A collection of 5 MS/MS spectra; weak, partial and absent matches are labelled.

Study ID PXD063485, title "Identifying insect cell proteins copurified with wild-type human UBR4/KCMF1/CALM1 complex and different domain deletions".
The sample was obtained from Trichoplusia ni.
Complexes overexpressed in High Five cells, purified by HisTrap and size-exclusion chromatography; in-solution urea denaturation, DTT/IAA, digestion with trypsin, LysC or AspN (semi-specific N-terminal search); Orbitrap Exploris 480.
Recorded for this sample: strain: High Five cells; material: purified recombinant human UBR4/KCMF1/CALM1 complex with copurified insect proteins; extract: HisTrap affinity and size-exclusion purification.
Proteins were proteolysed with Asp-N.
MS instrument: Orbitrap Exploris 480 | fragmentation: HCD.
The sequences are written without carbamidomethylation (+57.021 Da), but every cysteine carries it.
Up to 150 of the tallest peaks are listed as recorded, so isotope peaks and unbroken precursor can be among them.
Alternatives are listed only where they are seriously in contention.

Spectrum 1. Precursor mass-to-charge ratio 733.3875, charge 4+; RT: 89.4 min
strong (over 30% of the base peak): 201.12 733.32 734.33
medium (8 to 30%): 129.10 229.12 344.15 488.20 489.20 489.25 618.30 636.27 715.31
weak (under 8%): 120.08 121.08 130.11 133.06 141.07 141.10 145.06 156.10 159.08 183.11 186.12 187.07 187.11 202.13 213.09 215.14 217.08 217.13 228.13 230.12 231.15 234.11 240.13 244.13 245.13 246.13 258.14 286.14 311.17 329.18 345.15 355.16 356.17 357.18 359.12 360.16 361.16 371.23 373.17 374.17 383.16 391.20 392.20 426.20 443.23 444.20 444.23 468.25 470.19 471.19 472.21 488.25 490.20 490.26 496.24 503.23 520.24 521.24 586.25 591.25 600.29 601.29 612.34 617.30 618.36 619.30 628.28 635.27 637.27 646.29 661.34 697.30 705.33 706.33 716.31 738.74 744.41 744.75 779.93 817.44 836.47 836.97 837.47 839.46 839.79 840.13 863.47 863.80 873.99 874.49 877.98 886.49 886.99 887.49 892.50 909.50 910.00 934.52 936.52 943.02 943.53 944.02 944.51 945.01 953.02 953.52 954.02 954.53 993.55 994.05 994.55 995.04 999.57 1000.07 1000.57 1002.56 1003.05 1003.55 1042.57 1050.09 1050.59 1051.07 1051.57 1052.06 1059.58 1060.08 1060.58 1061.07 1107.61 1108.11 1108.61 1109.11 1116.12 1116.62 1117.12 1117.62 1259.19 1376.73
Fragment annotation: 133.06 y1, 234.11 y2, 1376.73 y12, 817.44 y14 2+, 873.99 y15 2+, 909.50 y16 2+, 953.02 y17 2+, 1002.56 y18 2+, 1059.58 y19 2+, 1116.12 y20 2+, 744.41 y20 3+, 839.46 y23 3+, 229.12 b2, 344.15 b3, 217.08 y2-NH3, 329.18 y3-H2O, 944.51 y17-NH3 2+, 993.55 y18-H2O 2+, 994.05 y18-NH3 2+, 1051.07 y19-NH3 2+, 1107.61 y20-NH3 2+, 201.12 a2, 240.13 int. VSA-H2O, 258.14 int. VSA, 286.14 int. N[+0.9840]GI, 357.18 int. AN[+0.9840]GI, 359.12 int. DAN[+0.9840]G, 371.23 int. IEK, 202.13 a2 iso1, 230.12 b2 iso1, 345.15 b3 iso1, 744.75 y20 3+ iso1, 839.79 y23 3+ iso1, 840.13 y23 3+ iso2, 874.49 y15 2+ iso1, 910.00 y16 2+ iso1, 945.01 y17-NH3 2+ iso1, 953.52 y17 2+ iso1, 954.02 y17 2+ iso2, 954.53 y17 2+ iso3, 994.55 y18-NH3 2+ iso1, 1003.05 y18 2+ iso1, 1003.55 y18 2+ iso2, 1051.57 y19-NH3 2+ iso1, 1060.08 y19 2+ iso1, 1060.58 y19 2+ iso2, 1061.07 y19 2+ iso3, 1108.11 y20-NH3 2+ iso1, 1108.61 y20-NH3 2+ iso2, 1109.11 y20-NH3 2+ iso3, 1116.62 y20 2+ iso1, 1117.12 y20 2+ iso2, 1117.62 y20 2+ iso3
Shortlist:
* DIDAN[+0.9840]GILNVSAIEKTTNKENKITITN (0.80)

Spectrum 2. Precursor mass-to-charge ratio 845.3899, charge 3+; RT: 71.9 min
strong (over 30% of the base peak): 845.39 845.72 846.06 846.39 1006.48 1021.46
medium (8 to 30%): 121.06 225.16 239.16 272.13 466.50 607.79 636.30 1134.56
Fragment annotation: 1021.46 y8, 1134.56 y9, 636.30 y10 2+, 1006.48 b9, 845.39 precursor 3+, 845.72 precursor 3+ iso1, 846.06 precursor 3+ iso2, 846.39 precursor 3+ iso3
Shortlist:
* GRINPYMSSPCHIEVCLSERE (0.60)

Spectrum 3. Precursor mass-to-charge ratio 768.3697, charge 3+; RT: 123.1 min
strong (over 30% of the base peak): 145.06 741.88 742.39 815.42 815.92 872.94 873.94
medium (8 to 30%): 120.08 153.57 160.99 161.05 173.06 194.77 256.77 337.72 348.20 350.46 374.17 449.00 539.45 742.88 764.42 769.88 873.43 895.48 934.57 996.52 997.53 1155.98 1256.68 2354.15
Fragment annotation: 764.42 y6, 895.48 y7, 996.52 y8, 1256.68 y10, 741.88 y12 2+, 815.42 y13 2+, 872.94 y14 2+, 173.06 b2, 145.06 a2, 374.17 int. FPE, 120.08 imm F, 742.39 y12 2+ iso1, 742.88 y12 2+ iso2, 815.92 y13 2+ iso1
Shortlist:
* DGN[+0.9840]GTIDFPEFLTMMARKMK (0.70)
* DGNGTIDFPEFLTMMARKMK via the M+1 peak (0.15)

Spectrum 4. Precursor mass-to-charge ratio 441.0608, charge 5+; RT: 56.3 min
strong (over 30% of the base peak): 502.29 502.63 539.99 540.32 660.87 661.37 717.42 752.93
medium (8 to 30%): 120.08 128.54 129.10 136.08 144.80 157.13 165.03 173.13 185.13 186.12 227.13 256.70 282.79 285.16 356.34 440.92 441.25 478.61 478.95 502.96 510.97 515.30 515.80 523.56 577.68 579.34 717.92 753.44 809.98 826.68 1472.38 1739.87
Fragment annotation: 579.34 y9 2+, 660.87 y10 2+, 717.42 y11 2+, 478.61 y11 3+, 752.93 y12 2+, 502.29 y12 3+, 539.99 y13 3+, 577.68 y14 3+, 285.16 b3, 157.13 int. LA-CO, 185.13 int. LA, 136.08 imm Y, 478.95 y11 3+ iso1, 502.63 y12 3+ iso1, 502.96 y12 3+ iso2, 540.32 y13 3+ iso1, 661.37 y10 2+ iso1, 717.92 y11 2+ iso1, 753.44 y12 2+ iso1
Shortlist:
* VANVSLLALYKEKKERPRS (0.90)

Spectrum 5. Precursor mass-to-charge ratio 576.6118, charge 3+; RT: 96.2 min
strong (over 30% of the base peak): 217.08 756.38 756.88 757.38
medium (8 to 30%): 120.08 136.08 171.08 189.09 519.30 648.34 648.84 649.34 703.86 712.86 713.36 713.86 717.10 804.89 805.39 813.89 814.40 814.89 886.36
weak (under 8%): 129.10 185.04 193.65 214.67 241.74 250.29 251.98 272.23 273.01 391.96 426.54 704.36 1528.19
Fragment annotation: 519.30 y8 2+, 648.34 y10 2+, 712.86 y11 2+, 756.38 y12 2+, 813.89 y13 2+, 217.08 b2, 703.86 y11-H2O 2+, 804.89 y13-H2O 2+, 189.09 a2, 120.08 imm F, 648.84 y10 2+ iso1, 649.34 y10 2+ iso2, 704.36 y11-H2O 2+ iso1, 713.36 y11 2+ iso1, 713.86 y11 2+ iso2, 756.88 y12 2+ iso1, 757.38 y12 2+ iso2, 805.39 y13-H2O 2+ iso1, 814.40 y13 2+ iso1, 814.89 y13 2+ iso2
Shortlist:
* TDSEEEIREAFRVF (0.90)